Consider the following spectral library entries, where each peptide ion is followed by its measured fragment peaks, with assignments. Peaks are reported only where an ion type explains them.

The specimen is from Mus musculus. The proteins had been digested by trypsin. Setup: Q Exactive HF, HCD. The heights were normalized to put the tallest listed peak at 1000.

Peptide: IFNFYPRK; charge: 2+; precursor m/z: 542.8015
120.081 / 303 <Imm-F>
129.102 / 360 <y1-H2O>
130.087 / 293 <y1-NH3>
136.076 / 1000 <Imm-Y>
147.113 / 550 <y1>
233.165 / 138 <a2>
261.160 / 35 <b2>
400.268 / 34 <y3>
486.261 / 37 <y7^2>
563.332 / 72 <y4>
710.400 / 91 <y5>
824.451 / 288 <y6>
971.502 / 93 <y7>
Estimated probability: 0.95

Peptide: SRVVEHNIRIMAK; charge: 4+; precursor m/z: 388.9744
102.055 / 21 <Imm-E>
110.072 / 1000 <Imm-H>
129.102 / 158 <y1-H2O>
130.086 / 132 <y1-NH3>
147.113 / 198 <y1>
218.149 / 12 <y2>
227.113 / 15 <b2-NH3>
244.136 / 11 <b2>
301.180 / 14 <y5-NH3^2>
343.209 / 42 <b3>
354.692 / 22 <b6^2>
364.541 / 20 <b9^3>
366.235 / 20 <y6^2>
384.471 / 17 <parent-H2O^4>
384.720 / 40 <parent-NH3^4>
423.256 / 47 <y7^2>
442.280 / 21 <b4>
445.917 / 14 <b11^3>
491.785 / 41 <y8^2>
546.311 / 14 <b9^2>
547.306 / 17 <y9-H2O^2>
571.319 / 69 <b5>
845.497 / 16 <y7>
Estimated probability: 0.99

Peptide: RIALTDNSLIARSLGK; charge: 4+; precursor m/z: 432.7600
129.102 / 578 <y1-H2O>
130.087 / 319 <y1-NH3>
147.113 / 566 <y1>
186.124 / 192 <y2-H2O>
204.134 / 1000 <y2>
219.149 / 59 <b4-NH3^2>
269.178 / 45 <b5-H2O^2>
270.193 / 117 <b2>
313.235 / 159 <a3>
341.229 / 824 <b3>
372.740 / 356 <y7^2>
426.318 / 317 <a4>
429.284 / 163 <y8^2>
454.313 / 708 <b4>
472.801 / 176 <y9^2>
521.313 / 117 <y10-NH3^2>
529.820 / 169 <y10^2>
537.351 / 62 <b5-H2O>
555.363 / 109 <b5>
560.357 / 48 <y5>
578.820 / 60 <y11-NH3^2>
587.335 / 191 <y11^2>
631.388 / 399 <y6>
670.389 / 148 <b6>
744.475 / 400 <y7>
784.433 / 57 <b7>
857.559 / 122 <y8>
Estimated probability: 0.99

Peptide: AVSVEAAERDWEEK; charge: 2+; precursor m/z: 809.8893
102.056 / 47 <Imm-E>
129.102 / 256 <y1-H2O>
130.086 / 167 <y1-NH3>
143.118 / 391 <a2>
147.113 / 385 <y1>
171.113 / 252 <b2>
240.134 / 200 <b3-H2O>
258.145 / 470 <b3>
276.156 / 257 <y2>
339.202 / 120 <b4-H2O>
387.189 / 98 <y3-H2O>
405.199 / 53 <y3>
431.157 / 1000 <int. DWE>
591.275 / 157 <y4>
631.792 / 56 <y10^2>
632.294 / 59 <y10^2 iso1>
681.322 / 126 <y11^2>
724.837 / 365 <y12^2>
800.884 / 99 <parent-H2O^2>
801.385 / 109 <parent-NH3^2>
862.406 / 81 <y6>
991.446 / 131 <y7>
1028.500 / 198 <b10>
1062.488 / 174 <y8>
1133.518 / 299 <y9>
1214.575 / 74 <b11>
1244.553 / 72 <y10-H2O>
1262.570 / 303 <y10>
1343.621 / 278 <b12>
1361.619 / 77 <y11>
1448.668 / 222 <y12>
1472.677 / 134 <b13>
Estimated probability: 0.99

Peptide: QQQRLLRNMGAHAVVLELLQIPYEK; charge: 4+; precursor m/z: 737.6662
101.071 / 111 <a1>
102.055 / 68 <Imm-E>
104.053 / 27 <Imm-M>
110.072 / 240 <Imm-H>
129.102 / 111 <y1-H2O>
130.087 / 99 <y1-NH3>
136.076 / 143 <Imm-Y>
147.113 / 240 <y1>
171.113 / 25 <int. AV>
215.139 / 75 <int. LE-CO>
242.150 / 103 <int. LQ>
243.133 / 90 <int. LE>
258.145 / 28 <y2-H2O>
276.156 / 62 <y2>
355.235 / 51 <int. LLQ>
356.220 / 50 <int. LEL>
390.167 / 95 <int. PYE>
439.218 / 60 <y3>
478.591 / 564 <b12^3>
502.270 / 956 <b13^3>
535.293 / 781 <b14^3>
536.273 / 979 <y4>
568.314 / 536 <b15^3>
568.649 / 692 <b15^3 iso1>
606.010 / 127 <b16^3>
648.853 / 227 <b11^2>
649.025 / 492 <b17^3>
649.356 / 1000 <y5>
686.721 / 160 <b18^3>
717.378 / 191 <b12^2>
752.900 / 237 <b13^2>
759.400 / 69 <y6-H2O>
760.390 / 149 <y6-NH3>
777.417 / 244 <y6>
802.434 / 283 <b14^2>
851.966 / 375 <b15^2>
890.500 / 275 <y7>
908.512 / 156 <b16^2>
973.033 / 434 <b17^2>
1003.588 / 172 <y8>
1029.578 / 188 <b18^2>
1086.113 / 84 <b19^2>
1132.628 / 183 <y9>
1150.139 / 26 <b20^2>
1245.708 / 101 <y10>
1344.773 / 62 <y11>
Estimated probability: 0.99